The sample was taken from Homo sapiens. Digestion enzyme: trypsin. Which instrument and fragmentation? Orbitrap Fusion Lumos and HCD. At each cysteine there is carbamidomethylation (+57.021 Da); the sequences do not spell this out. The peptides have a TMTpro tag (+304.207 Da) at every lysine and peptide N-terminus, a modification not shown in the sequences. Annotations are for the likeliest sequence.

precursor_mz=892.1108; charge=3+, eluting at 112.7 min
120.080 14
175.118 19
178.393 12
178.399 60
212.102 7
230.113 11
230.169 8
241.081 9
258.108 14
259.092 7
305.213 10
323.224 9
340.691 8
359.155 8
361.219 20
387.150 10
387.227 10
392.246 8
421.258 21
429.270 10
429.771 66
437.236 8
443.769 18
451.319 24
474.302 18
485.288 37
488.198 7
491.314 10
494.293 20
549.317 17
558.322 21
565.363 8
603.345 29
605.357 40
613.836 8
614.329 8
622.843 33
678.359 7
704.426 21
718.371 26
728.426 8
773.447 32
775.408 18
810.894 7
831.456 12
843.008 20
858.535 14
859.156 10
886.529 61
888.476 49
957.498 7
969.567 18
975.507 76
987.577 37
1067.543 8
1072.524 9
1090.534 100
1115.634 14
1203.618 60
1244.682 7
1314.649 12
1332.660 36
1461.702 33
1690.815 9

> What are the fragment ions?
175.118: y1 | 212.102: internal TQ-H2O | 230.113: internal TQ | 241.081: internal EE-H2O | 258.108: internal QE | 259.092: internal EE | 305.213: whole tag | 359.155: internal TQE | 361.219: y3 | 387.150: internal QEE | 392.246: b1 | 474.302: y4 | 488.198: internal TQEE | 491.314: b2 | 603.345: y5 | 605.357: b3 | 704.426: b4 | 718.371: y6 | 773.447: b5-H3PO4 | 831.456: y7 | 886.529: b6-H3PO4 | 888.476: y8 | 957.498: y9-H2O | 975.507: y9 | 987.577: b7-H3PO4 | 1067.543: b7-H2O | 1072.524: y10-H2O | 1090.534: y10 | 1115.634: b8-H3PO4 | 1203.618: y11 | 1244.682: b9-H3PO4 | 1314.649: y12-H2O | 1332.660: y12 | 1461.702: y13 | 1690.815: y15

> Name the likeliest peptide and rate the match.
SVNVS[Phospho]LTQEELDSGLDELSVR
Match probability: 0.99

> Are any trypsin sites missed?
No site was missed.